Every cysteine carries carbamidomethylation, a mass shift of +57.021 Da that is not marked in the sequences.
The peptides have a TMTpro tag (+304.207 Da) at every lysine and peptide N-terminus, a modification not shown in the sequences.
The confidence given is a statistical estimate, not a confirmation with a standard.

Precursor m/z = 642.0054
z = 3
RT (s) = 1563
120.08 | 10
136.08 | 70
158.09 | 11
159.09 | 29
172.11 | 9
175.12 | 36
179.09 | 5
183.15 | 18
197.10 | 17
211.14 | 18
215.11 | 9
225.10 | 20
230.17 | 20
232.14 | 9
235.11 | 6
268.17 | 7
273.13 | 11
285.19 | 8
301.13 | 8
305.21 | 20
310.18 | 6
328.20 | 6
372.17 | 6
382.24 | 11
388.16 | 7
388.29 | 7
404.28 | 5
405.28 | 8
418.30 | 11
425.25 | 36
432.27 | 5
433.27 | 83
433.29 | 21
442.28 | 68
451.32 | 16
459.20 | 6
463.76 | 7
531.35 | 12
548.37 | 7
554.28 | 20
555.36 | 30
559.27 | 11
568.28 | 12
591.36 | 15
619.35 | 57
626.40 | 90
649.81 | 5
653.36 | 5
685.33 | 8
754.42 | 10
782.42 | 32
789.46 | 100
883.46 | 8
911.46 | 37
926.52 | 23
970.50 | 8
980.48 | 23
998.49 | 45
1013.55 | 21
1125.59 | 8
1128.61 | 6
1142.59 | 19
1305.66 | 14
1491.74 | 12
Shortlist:
- QWYESHYALPLGR (prob. 99%)
Bond coverage: 11 of 12; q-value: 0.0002; Protein: Small ribosomal subunit protein eS8 (Rps8, P62242); Protein positions: 111-123
Identified fragments: {"y(1) +R": 175.12, "y(2) +G": 232.14, "y(4) +PL": 442.28, "y(5) +L": 555.36, "y(6) +A": 626.40, "y(7) +Y": 789.46, "y(8) +H": 926.52, "y(8)^2": 463.76, "y(9) +S": 1013.55, "y(10) +E": 1142.59, "y(11) +Y": 1305.66, "y(12) +W": 1491.74, "b(1) +Q": 433.27, "b(2) +W": 619.35, "b(3) +Y": 782.42, "b(4) +E": 911.46, "b(5) +S": 998.49, "b(6)^2 +H": 568.28, "b(7)^2 +Y": 649.81, "b(8)^2 +A": 685.33, "y(1)-17": 158.09, "y(2)-17": 215.11, "y(3)-17": 328.20, "y(4)-17": 425.25, "b(5)-18": 980.48, "b(6)-18^2": 559.27, "a(1)": 405.28, "a(2)": 591.36, "a(3)": 754.42, "a(4)": 883.46, "a(5)": 970.50, "int LP-28": 183.15, "int SH-28": 197.10, "int LP": 211.14, "int SH": 225.10, "int YA": 235.11, "int PLG": 268.17, "int HY-28": 273.13, "int HY": 301.13, "int HYA": 372.17, "int SHY": 388.16, "int SHYA": 459.20, "Y immonium": 136.08, "W immonium": 159.09, "intact tag": 305.21}

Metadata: In terms of species, the sample is from Mus musculus. Recorded for this sample: strain: C57BL/6J; material: embryonic heart ventricle; time: embryonic day 15.5; multiplexed genotypes: wild type and homozygous Actn2 p.Met228Thr (6 each). Digestion of the proteins employed trypsin. The instrument in this experiment was Q Exactive HF.